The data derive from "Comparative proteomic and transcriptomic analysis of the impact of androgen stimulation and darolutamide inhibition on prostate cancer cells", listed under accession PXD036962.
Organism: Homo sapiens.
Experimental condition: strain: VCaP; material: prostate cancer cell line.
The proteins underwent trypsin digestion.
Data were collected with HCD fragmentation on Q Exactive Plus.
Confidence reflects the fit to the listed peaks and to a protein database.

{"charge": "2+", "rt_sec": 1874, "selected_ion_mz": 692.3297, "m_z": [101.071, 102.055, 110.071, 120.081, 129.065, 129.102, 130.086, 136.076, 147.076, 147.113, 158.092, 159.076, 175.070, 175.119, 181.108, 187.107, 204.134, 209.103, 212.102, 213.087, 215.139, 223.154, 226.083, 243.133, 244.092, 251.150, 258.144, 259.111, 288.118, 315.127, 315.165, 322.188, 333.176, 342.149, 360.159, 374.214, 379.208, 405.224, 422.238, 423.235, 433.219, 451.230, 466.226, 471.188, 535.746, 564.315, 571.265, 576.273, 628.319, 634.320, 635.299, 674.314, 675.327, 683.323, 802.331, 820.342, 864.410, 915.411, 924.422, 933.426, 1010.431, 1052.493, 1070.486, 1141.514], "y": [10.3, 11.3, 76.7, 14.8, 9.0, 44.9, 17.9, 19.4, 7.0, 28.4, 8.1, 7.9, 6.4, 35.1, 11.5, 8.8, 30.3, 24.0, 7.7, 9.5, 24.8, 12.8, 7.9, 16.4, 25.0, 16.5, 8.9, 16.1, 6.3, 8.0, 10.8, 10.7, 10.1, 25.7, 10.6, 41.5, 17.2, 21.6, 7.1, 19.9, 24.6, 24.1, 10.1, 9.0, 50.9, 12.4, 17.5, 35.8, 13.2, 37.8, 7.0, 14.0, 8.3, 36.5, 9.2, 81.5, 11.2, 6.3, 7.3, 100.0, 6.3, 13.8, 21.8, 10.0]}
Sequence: ELAHLEDSDQAR
Certainty: 99%
Mods: none
Theoretical neutral mass: 1382.6426 Da
Precursor error: +1.6 ppm
Intensity explained: 61%
Backbone bonds with an ion: 7 of 11
Protein: Disco-interacting protein 2 homolog A (DIP2A, Q14689)
Residues: 971-982
Residues whose order the peaks leave open: E1-L2, E6-D7, S8-D9, Q10-A11
Assigned peaks: imm Q = 101.071, a1 = 102.055, imm H = 110.071, y1-NH3 = 158.092, y1 = 175.119, AH-CO internal = 181.108, AH internal = 209.103, a2 = 215.139, HL-CO internal = 223.154, b2 = 243.133, DQ internal = 244.092, HL internal = 251.150, DQA internal = 315.127, LAH internal = 322.188, y3 = 374.214, a4 = 423.235, b4-H2O = 433.219, b4 = 451.230, y9^2 = 535.746, b5 = 564.315, y10^2 = 571.265, y5 = 576.273, precursor-H2O^2 = 683.323, y7-H2O = 802.331, y7 = 820.342, y8-H2O = 915.411, y8 = 933.426, y9 = 1070.486, y10 = 1141.514